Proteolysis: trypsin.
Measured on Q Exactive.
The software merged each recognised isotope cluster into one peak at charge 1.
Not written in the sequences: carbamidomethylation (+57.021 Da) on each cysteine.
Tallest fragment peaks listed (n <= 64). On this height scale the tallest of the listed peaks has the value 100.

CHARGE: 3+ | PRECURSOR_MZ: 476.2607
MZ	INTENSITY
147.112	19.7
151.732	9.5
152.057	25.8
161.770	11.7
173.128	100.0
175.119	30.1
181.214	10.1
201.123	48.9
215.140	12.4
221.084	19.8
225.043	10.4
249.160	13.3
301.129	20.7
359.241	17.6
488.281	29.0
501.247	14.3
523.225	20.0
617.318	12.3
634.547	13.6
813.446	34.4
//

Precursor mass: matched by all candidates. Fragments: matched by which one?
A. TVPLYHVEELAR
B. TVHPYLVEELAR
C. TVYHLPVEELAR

TVYHLPVEELAR, listed as C. b and y ion matches: 5 for A, 5 for B and 7 for C.

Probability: 99%
Peak identities:
173.128 a(2)
175.119 y(1)
201.123 b(2)
301.129 int(YH)
359.241 y(3)
488.281 y(4)
501.247 b(4)
617.318 y(5)
813.446 y(7)